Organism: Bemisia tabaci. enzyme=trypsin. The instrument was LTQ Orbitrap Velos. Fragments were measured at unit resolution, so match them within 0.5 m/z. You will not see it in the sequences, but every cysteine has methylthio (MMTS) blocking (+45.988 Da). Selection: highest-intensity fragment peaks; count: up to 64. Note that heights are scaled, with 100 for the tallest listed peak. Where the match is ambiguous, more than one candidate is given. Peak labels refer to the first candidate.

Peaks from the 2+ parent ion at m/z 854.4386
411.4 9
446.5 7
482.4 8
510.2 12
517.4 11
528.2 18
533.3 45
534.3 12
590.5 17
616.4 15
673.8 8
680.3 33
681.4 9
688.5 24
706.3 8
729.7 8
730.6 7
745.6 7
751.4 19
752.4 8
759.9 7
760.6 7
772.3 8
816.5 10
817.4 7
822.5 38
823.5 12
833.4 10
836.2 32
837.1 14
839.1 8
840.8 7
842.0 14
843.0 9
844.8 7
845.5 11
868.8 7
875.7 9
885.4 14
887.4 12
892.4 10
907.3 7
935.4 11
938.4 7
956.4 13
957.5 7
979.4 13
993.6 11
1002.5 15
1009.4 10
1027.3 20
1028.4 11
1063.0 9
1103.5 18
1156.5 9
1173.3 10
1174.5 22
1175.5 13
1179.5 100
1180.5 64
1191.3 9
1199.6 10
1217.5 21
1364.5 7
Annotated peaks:
mz,ion
517.4,y5+
616.4,y6+
729.7,y7+
816.5,y8+
887.4,y9+
1002.5,y10+
1103.5,y11+
1217.5,y12+
1364.5,y13+
706.3,b6+
892.4,b8+
979.4,b9+
1191.3,b11+
1199.6,y12-H2O+
673.8,y13-H2O++
1173.3,b11-H2O+
1174.5,b11-NH3+
845.5,precursor-H2O++
1175.5,b11-NH3+ M+1
Interpretation: DDLFNTN[Deamidated]ASIVASIVK (prob. 0.99)
PTMs: deamidation on N7
Elemental formula: C75H122N18O27
Calculated monoisotopic mass: 1706.8727 Da
Error: -5.9 ppm
Intensity explained: 24%
Source protein: Malate dehydrogenase (BEMITA_LOCUS7551, A0A7S5HG64)
Protein positions: 115-130